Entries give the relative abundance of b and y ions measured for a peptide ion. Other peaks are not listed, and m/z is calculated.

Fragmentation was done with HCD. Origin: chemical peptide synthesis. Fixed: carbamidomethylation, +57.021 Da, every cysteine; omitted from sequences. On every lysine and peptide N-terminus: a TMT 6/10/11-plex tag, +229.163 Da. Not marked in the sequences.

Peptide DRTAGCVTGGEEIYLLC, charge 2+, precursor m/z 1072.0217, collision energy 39
1. 179.048 (38) y1
2. 292.133 (11) y2
3. 345.197 (9) b1
4. 501.298 (3) b2
5. 545.779 (7) b8++
6. 574.290 (6) b9++
7. 602.801 (17) b10++
8. 667.322 (56) b11++
9. 673.383 (2) b4
10. 730.405 (1) b5
11. 731.843 (100) b12++
12. 788.385 (17) b13++
13. 869.917 (5) b14++
14. 890.435 (1) b6
15. 926.459 (1) b15++
16. 989.504 (3) b7
17. 1147.573 (2) b9
18. 1204.594 (3) b10
19. 1333.637 (6) b11
20. 1462.679 (11) b12
21. 1575.763 (2) b13

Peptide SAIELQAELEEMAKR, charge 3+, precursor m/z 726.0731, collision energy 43
1. 175.119 (37) y1
2. 266.692 (1) y2++
3. 302.211 (3) y3++
4. 317.202 (33) b1
5. 367.731 (16) y4++
6. 388.239 (57) b2
7. 432.252 (14) y5++
8. 496.773 (2) y6++
9. 501.323 (42) b3
10. 532.377 (3) y2
11. 553.315 (9) y7++
12. 603.414 (5) y3
13. 617.837 (2) y8++
14. 630.366 (100) b4
15. 653.355 (3) y9++
16. 734.454 (8) y4
17. 743.450 (28) b5
18. 773.927 (3) y11++
19. 838.448 (2) y12++
20. 863.497 (7) y5
21. 871.509 (13) b6
22. 894.990 (1) y13++
23. 930.509 (2) y14++
24. 942.546 (7) b7
25. 992.540 (6) y6
26. 1001.550 (2) b14++
27. 1071.588 (7) b8
28. 1105.624 (6) y7
29. 1184.672 (1) b9
30. 1234.666 (4) y8
31. 1305.703 (7) y9
32. 1433.762 (2) y10
33. 1546.846 (2) y11

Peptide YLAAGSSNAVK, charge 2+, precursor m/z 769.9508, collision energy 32
1. 376.276 (100) y1
2. 393.234 (80) b1
3. 475.344 (20) y2
4. 506.318 (80) b2
5. 577.355 (80) b3
6. 648.392 (60) b4
7. 747.456 (20) y5
8. 891.510 (60) y7
9. 962.547 (60) y8
10. 1033.584 (60) y9
11. 1064.557 (20) b9
12. 1146.668 (40) y10
13. 1163.626 (40) b10